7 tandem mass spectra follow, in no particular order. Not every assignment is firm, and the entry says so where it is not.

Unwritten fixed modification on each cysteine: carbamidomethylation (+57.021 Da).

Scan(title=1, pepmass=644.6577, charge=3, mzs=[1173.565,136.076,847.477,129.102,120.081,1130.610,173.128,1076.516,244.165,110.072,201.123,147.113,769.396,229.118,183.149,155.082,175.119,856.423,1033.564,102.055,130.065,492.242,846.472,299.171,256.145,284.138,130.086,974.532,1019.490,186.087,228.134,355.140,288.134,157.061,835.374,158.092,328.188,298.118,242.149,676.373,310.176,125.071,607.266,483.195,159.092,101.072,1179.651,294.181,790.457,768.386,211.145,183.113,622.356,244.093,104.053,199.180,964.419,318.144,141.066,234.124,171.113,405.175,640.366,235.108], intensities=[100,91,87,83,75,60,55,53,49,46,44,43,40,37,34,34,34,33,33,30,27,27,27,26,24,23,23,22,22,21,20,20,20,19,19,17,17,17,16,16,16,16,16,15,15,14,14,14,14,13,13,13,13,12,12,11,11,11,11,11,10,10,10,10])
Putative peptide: IQTPSIVEVEDLDSTER selected as M+1 (90%)
Monoisotopic mass: 1929.9531 Da
Source protein: Deoxyuridine 5'-triphosphate nucleotidohydrolase (NEMVEDRAFT_v1g239804, A7RPL3)
Observed mass: 1930.951 Da (M+1 peak)
Peaks accounted for:
y1: 175.119
Imm-E: 102.055
y4: 492.242
y7: 835.374
y1-17: 158.092
b2: 242.149
y5: 607.266
Imm-Q: 101.072
b6-18: 622.356
y8: 964.419
b6: 640.366

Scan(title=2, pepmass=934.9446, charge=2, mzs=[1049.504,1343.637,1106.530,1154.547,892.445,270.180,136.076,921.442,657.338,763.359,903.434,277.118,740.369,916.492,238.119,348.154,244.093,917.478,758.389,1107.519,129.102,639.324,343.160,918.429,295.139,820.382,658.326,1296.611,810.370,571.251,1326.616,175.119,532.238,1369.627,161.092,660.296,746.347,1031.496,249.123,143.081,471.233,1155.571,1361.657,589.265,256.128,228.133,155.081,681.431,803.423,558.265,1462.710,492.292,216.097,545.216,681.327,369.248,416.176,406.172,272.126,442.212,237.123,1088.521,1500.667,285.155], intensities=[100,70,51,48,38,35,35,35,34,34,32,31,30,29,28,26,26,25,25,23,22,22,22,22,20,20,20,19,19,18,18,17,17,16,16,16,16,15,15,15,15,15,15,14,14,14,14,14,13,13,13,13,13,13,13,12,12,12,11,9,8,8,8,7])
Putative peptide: GLYHSVTYQGPGTFEAAA (99%)
Monoisotopic mass: 1867.8741 Da
Mass error: +0.3 ppm
Source protein: Fe2OG dioxygenase domain-containing protein (NEMVEDRAFT_v1g234891, A7S477)
Observed mass: 1867.875 Da
Peaks accounted for:
b9: 1049.504
b13-18: 1343.637
b10: 1106.530
Imm-Y: 136.076
b8: 921.442
b6: 657.338
y8: 763.359
b8-18: 903.434
internal FE: 277.118
b7-18: 740.369
internal PGT-18: 238.119
internal FEA: 348.154
b7: 758.389
b6-18: 639.324
y4-18: 343.160
y9: 820.382
b15-18(2+): 810.370
internal PGTFE: 532.238
y2: 161.092
b14-17(2+): 746.347
b9-18: 1031.496
internal TF: 249.123
y2-18: 143.081
b4: 471.233
b13: 1361.657
internal PGT: 256.128
internal GP: 155.081
b5: 558.265
b13(2+): 681.327
internal EAA: 272.126
b10-18: 1088.521

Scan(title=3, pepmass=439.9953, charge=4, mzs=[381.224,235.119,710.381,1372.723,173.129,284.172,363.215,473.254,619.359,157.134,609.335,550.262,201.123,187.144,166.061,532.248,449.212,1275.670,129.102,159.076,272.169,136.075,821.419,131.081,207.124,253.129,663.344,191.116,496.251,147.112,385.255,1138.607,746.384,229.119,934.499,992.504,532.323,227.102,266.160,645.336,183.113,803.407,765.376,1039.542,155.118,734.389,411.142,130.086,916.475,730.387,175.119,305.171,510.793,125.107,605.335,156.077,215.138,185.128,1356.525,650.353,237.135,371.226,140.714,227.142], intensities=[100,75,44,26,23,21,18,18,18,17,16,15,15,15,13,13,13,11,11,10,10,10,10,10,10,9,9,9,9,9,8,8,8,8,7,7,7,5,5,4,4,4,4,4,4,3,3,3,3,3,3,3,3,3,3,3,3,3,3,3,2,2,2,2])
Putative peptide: LSAIPHVDTITIDPHK (99%)
Monoisotopic mass: 1755.9519 Da
Mass error: +0.1 ppm
Observed mass: 1755.952 Da
Peaks accounted for:
y3: 381.224
internal PH: 235.119
y6: 710.381
y12: 1372.723
a2: 173.129
y2: 284.172
y3-18: 363.215
b6: 619.359
internal AI-28: 157.134
y5: 609.335
internal PHVDT: 550.262
b2: 201.123
internal TI-28: 187.144
internal PHVD: 449.212
y11: 1275.670
y1-18: 129.102
internal SA: 159.076
internal SA-28: 131.081
internal PH-28: 207.124
internal PHVDTI: 663.344
y3(2+): 191.116
y4: 496.251
y1: 147.112
y10: 1138.607
internal ID: 229.119
b9: 934.499
y2-18: 266.160
b2-18: 183.113
y9: 1039.542
y1-17: 130.086
y5(2+): 305.171
internal TI: 215.138
internal AI: 185.128
internal HV: 237.135

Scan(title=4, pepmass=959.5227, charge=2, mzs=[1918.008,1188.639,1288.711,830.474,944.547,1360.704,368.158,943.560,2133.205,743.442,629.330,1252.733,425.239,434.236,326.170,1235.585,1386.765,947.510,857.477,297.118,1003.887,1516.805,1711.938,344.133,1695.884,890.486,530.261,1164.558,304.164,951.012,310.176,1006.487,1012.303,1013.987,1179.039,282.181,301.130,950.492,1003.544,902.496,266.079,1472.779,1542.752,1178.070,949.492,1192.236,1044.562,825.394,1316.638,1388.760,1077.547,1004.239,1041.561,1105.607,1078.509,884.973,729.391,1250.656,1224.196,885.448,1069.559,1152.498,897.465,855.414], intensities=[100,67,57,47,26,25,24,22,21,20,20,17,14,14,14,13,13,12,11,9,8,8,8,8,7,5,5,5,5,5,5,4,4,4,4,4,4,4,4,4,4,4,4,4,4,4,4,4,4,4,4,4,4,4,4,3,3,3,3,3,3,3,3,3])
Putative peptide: GFPVEVVNMISPLVASTR selected as M+2 (90%)
Monoisotopic mass: 1915.0237 Da
Source protein: Dynein heavy chain 5, axonemal (NEMVEDRAFT_v1g165696, A7S2L5)
Observed mass: 1917.031 Da (M+2 peak)
Peaks accounted for:
y11: 1188.639
y8: 830.474
y9: 943.560
y7: 743.442
b6: 629.330
internal PVEV: 425.239
y4: 434.236
internal PVE: 326.170
y13: 1386.765
y16: 1711.938
b5: 530.261

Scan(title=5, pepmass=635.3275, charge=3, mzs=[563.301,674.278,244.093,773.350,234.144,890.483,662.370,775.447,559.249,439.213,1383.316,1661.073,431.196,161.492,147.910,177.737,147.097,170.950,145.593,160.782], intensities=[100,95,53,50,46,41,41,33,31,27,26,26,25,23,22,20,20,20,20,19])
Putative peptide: MEGLQDVIQDIVSEIKS (99%)
Monoisotopic mass: 1902.9608 Da
Mass error: -0.1 ppm
Source protein: Vitellogenin (NEMVEDRAFT_v1g205229, A7S177)
Observed mass: 1902.961 Da
Peaks accounted for:
y5: 563.301
b6: 674.278
internal QD: 244.093
b7: 773.350
y2: 234.144
y8: 890.483
y6: 662.370
y7: 775.447
b5: 559.249
b4: 431.196

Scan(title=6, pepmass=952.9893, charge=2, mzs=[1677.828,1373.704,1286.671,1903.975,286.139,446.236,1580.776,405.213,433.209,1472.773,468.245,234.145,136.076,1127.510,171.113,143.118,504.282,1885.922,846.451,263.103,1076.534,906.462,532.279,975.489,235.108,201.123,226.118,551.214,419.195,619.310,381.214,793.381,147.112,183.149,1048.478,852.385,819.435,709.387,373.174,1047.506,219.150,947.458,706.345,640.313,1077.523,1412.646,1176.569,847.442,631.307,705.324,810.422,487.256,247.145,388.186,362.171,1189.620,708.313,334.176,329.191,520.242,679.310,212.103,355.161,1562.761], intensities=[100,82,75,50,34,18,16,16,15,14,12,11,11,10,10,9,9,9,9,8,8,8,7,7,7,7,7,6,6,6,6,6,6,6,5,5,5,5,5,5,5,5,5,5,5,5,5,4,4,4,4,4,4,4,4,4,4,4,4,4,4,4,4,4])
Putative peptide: NKVCLIVIDGWGICEK selected as M+1 (20%); N(+0.98)KVCLIVIDGWGICEK (5%); other (75%)
The extra dalton could be deamidation or an isotope peak.
Observed mass: 1903.964 Da (M+1 peak)
Peaks accounted for (first sequence):
p: 1903.975
b2-17: 226.118
y1: 147.112
y9: 1077.523
y10: 1176.569
y13: 1562.761

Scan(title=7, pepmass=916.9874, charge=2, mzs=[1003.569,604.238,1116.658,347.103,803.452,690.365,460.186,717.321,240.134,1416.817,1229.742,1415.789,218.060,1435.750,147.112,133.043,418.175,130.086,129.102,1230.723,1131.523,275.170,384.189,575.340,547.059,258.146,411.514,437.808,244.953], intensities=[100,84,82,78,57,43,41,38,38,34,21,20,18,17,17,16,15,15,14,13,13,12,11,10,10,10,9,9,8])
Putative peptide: (+43.01)-TICGEILSLLDDSLIK (90%)
Monoisotopic mass: 1831.9601 Da
Mass error: +0.1 ppm
Source protein: 14-3-3 domain-containing protein (NEMVEDRAFT_v1g104509, A7S4S2)
Observed mass: 1831.960 Da
Peaks accounted for:
y9: 1003.569
b5: 604.238
y10: 1116.658
internal CGE: 347.103
y7: 803.452
y6: 690.365
internal ICGE: 460.186
b6: 717.321
b2-18: 240.134
y11: 1229.742
y13: 1415.789
internal CG: 218.060
y1: 147.112
Imm-C(cam): 133.043
b3: 418.175
y1-17: 130.086
y1-18: 129.102
y5: 575.340
b2: 258.146

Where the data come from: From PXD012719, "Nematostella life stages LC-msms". Source species: Nematostella vectensis. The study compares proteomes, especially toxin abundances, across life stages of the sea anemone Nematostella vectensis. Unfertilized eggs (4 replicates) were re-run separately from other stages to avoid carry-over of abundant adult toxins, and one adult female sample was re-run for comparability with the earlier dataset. Digestion enzyme: trypsin. Mass spectrometer used: Q Exactive. The software merged each recognised isotope cluster into one peak at charge 1.